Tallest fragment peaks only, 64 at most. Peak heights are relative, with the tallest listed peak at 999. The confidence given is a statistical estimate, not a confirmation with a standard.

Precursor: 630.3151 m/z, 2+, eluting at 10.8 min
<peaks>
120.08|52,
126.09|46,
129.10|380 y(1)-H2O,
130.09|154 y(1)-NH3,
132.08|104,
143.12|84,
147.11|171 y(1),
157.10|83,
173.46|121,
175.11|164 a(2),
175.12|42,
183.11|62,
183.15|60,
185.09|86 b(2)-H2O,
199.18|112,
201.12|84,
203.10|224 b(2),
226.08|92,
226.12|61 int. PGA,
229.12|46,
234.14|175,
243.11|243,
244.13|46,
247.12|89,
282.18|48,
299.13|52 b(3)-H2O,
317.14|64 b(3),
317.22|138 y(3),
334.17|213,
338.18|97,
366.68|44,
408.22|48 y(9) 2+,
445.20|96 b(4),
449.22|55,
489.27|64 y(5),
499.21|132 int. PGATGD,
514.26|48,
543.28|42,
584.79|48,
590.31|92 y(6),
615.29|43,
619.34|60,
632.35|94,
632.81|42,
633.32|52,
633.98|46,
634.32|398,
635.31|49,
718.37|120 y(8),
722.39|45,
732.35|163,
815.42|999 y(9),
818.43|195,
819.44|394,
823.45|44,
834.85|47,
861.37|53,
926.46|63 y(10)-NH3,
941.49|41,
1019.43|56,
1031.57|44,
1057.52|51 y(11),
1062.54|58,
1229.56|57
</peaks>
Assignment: TTNQPGATGDGLK
Chance of being right: 0.99
Lower-ranked matches: none found
PTMs: none
Elemental formula: C51H86N16O21
Precursor error: +0.2 ppm
Bond coverage: 8 of 12
Residues whose order the peaks leave open: G6-A7, G9-D10, G11-L12

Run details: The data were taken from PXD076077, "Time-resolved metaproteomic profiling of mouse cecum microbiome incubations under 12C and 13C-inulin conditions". Proteolytic enzyme: trypsin. Instrument: Orbitrap Fusion, HCD.